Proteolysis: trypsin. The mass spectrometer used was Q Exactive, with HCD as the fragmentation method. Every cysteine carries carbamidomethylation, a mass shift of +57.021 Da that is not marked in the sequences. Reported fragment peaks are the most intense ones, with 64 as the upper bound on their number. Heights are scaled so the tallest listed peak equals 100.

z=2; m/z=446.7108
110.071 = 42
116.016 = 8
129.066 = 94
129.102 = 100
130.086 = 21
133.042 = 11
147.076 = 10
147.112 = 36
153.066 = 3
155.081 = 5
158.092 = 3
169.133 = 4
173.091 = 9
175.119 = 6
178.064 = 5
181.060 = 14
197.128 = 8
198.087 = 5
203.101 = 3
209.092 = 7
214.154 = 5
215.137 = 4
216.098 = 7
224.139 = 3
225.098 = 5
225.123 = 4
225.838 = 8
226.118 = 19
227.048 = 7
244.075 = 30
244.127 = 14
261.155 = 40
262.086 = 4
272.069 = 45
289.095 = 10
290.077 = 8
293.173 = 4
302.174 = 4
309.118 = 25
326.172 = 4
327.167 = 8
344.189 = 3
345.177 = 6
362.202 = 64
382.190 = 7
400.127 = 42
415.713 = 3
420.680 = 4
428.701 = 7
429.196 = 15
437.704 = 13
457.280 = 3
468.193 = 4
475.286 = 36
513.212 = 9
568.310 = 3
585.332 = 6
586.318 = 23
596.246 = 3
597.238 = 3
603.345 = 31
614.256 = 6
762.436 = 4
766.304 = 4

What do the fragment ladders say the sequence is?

Precursor neutral mass is 891.407 Da (m/z 446.7108, charge state 2+).

y ladder, starting at 19.018 for water plus a proton, read from the C-terminus:
y1 147.112: +128.094 = K
y2 261.155: +114.043 = N
y3 362.202: +101.047 = T
y4 475.286: +113.084 = L/I
y5 603.345: +128.059 = Q
Remainder from the last y ion to MH+: 289.07 = possibly C(+57.02) + E (order not shown)

The steps fix {289.07}QLTNK, where a mass stands for residues that they leave open. Each L may be isoleucine.

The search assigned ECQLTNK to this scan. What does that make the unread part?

289.07 Da is EC[Carbamidomethyl], whose residues add up to 289.073.
The peptide's calculated mass is 891.412 Da.

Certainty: 99%
Assigned peaks: 147.112: y1, 261.155: y2, 362.202: y3, 475.286: y4, 603.345: y5, 302.174: y5^2+, 382.190: y6^2+, 290.077: b2, 129.102: y1-H2O, 130.086: y1-NH3, 244.127: y2-NH3, 344.189: y3-H2O, 345.177: y3-NH3, 457.280: y4-H2O, 585.332: y5-H2O, 586.318: y5-NH3, 293.173: y5-H2O^2+, 272.069: b2-H2O, 400.127: b3-H2O, 513.212: b4-H2O, 614.256: b5-H2O, 262.086: a2, 437.704: precursor-H2O^2+, 197.128: internal LT-H2O, 198.087: internal TN-H2O, 215.137: internal LT, 216.098: internal TN, 289.095: internal CQ, 133.042: immonium C(cam)